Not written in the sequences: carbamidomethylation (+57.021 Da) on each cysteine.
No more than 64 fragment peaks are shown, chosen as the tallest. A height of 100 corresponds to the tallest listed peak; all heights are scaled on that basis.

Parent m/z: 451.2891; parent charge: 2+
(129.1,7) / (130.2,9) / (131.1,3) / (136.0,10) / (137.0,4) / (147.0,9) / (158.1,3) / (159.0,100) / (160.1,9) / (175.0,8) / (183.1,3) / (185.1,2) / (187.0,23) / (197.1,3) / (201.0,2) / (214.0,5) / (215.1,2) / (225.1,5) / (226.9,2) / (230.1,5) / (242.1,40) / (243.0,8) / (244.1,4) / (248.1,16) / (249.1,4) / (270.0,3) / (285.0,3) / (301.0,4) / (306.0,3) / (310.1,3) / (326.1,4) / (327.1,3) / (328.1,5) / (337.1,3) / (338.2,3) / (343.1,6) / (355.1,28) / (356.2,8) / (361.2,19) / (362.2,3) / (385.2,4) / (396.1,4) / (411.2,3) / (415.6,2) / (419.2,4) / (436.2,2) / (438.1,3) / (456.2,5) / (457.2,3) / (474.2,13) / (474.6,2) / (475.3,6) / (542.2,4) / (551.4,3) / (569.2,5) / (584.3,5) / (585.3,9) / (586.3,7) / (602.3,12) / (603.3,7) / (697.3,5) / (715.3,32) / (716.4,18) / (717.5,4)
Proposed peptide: SVLQILTK (confidence 99%)
Mods: none | Share of listed intensity explained: 51% | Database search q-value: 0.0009 | Protein match: GDP-mannose 4,6-dehydratase (gmd, Q110G5) | Residues: 64-71 | Observed mass: 900.564 Da
Explained peaks:
147.0 y1
248.1 y2
361.2 y3
474.2 y4
602.3 y5
715.3 y6
187.0 b2
343.1 y3-H2O
456.2 y4-H2O
584.3 y5-H2O
585.3 y5-NH3
697.3 y6-H2O
411.2 b4-NH3
159.0 a2
362.2 y3 M+1
716.4 y6 M+1

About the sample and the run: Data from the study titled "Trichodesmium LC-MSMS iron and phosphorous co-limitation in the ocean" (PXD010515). The sample derives from Trichodesmium erythraeum IMS101. Sample details: strain: IMS101. Peptides were generated by digestion with trypsin. The instrument in this experiment was Orbitrap Fusion. MS2 resolution: low (0.5 m/z tolerance).